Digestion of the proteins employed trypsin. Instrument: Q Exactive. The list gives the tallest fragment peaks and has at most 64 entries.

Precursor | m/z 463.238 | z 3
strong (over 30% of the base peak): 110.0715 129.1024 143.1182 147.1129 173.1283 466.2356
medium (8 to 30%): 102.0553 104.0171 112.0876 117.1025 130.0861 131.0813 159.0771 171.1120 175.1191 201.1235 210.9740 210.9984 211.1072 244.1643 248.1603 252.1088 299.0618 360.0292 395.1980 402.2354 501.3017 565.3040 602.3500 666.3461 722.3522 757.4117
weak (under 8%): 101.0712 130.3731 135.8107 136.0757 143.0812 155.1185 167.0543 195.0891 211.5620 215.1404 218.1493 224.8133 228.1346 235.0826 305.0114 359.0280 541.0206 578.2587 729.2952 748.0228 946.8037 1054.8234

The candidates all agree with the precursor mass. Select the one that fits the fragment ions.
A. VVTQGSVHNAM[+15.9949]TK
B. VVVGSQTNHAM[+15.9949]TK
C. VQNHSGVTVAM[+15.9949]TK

Chosen: C (VQNHSGVTVAM[+15.9949]TK).

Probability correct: 99%
Ion assignments:
101.07: imm Q
110.07: imm H
129.10: y1-H2O
130.09: y1-NH3
147.11: y1
211.11: b2-NH3
228.13: b2
248.16: y2
395.20: y3
402.24: y4-CH4SO
466.24: y4
501.30: y5-CH4SO
565.30: y5
602.35: y6-CH4SO
666.35: y6
722.35: b7